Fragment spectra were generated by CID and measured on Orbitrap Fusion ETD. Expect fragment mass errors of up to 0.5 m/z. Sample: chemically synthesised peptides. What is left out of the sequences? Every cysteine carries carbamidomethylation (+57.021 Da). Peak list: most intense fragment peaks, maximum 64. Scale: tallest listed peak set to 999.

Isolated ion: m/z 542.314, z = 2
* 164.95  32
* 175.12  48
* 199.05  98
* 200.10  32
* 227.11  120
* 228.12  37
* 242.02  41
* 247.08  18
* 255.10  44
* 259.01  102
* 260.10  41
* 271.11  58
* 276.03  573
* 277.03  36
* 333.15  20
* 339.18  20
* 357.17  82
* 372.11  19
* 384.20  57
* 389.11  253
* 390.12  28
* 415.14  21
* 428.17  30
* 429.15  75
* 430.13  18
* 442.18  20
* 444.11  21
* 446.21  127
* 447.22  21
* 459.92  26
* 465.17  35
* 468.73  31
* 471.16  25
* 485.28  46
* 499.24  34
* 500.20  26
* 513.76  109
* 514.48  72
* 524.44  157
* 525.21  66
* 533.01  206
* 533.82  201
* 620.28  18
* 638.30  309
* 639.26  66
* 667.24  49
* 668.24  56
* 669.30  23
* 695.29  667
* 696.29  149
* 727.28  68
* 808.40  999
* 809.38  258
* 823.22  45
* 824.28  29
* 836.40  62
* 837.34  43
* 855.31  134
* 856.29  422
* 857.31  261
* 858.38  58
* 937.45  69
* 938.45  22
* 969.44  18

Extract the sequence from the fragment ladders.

With a charge of 2+, the precursor at m/z 542.314 amounts to 1082.613 Da as a neutral molecule.

y fragments, read from the C-terminus, starting with one water and one proton (19.018):
y2 260.10: +241.08 = possibly K/Q + L/I
y3 357.17: +97.07 = P
y4 444.11: +86.94 = S
y6 638.30: +194.19 = possibly G + H, or P + P
y7 695.29: +56.99 = G
y8 808.40: +113.11 = L/I
From the final y ion to the whole peptide (MH+): 275.22 = possibly C(+57.02) + D, or F + K/Q, or K/Q + M(+15.99)

b series, read from the N-terminus, starting from a proton (1.007):
b2 276.03: +275.02 = possibly C(+57.02) + D, or F + K/Q, or K/Q + M(+15.99)
b3 389.11: +113.08 = L/I
b4 446.21: +57.10 = G
b ion 727.28: +281.07 = a stretch of undetermined residues
b ion 937.45: +210.17 = possibly L/I + P
End of the b ladder to MH+ - H2O: 128.16 = K/Q

Across the two ladders, b 937.45 to the complement of y 260.10: 112.92 = L/I

Reading, N- to C-terminus: <275.02>LG<194.19>SPL(K/Q) (unresolved stretches are given as masses). I and L are not distinguished.

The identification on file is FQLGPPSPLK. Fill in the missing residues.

- FQ: calculated 275.127, observed 275.02
- PP: calculated 194.106, observed 194.19
Whole peptide: calculated 1082.612 Da, measured 1082.613.

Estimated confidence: 99%
Fragment annotation:
y2-H2O	242.02
b2-NH3	259.01
y2	260.10
y5++	271.11
b2	276.03
y3	357.17
b3-NH3	372.11
b3	389.11
b3 isotope	390.12
b4-H2O	428.17
b4-NH3	429.15
b4-NH3 isotope	430.13
y4	444.11
b4	446.21
b4 isotope	447.22
y9++	468.73
prec-H2O++	533.01
y6-H2O	620.28
y6	638.30
y6 isotope	639.26
y7	695.29
y7 isotope	696.29
b7	727.28
y8	808.40
y8 isotope	809.38
b9	937.45
b9 isotope	938.45